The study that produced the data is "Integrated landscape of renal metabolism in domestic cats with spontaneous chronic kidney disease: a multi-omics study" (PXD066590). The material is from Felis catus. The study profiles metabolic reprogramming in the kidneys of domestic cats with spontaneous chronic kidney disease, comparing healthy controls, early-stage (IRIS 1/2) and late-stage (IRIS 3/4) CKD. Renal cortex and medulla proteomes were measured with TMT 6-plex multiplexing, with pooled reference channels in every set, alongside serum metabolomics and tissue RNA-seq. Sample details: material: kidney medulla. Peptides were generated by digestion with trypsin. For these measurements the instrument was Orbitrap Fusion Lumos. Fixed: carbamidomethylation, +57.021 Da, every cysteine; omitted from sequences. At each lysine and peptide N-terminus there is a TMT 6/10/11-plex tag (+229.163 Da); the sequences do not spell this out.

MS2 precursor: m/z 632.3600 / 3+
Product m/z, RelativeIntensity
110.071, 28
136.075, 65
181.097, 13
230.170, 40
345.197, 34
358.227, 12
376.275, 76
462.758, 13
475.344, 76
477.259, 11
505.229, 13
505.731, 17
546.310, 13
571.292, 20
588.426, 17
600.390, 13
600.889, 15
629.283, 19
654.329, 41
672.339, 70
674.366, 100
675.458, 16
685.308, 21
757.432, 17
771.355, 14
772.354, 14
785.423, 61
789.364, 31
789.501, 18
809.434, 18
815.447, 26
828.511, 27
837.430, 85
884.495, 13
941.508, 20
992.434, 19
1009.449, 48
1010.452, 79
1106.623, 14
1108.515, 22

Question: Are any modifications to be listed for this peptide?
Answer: The answer is no.

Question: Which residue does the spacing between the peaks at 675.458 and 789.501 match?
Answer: A difference of 114.043 is observed; it matches asparagine (N), residue mass 114.043.

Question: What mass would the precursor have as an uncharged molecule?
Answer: From (m/z − 1.00728) × 3 we get 1894.058 Da.

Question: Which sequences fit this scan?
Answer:
#1 QTSQYPTANSLVK (confidence 99%)

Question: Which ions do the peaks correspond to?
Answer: 136.08 (Y immonium) | 230.17 (tag ion) | 358.23 (b1) | 376.28 (y1) | 475.34 (y2) | 546.31 (b3) | 588.43 (y3) | 674.37 (b4) | 675.46 (y4) | 789.50 (y5) | 809.43 (a5) | 837.43 (b5)

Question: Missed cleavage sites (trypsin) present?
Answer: It has none.

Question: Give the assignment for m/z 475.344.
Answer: The peak at m/z 475.344 is y2: the last 2 residues (VK), charge 1+.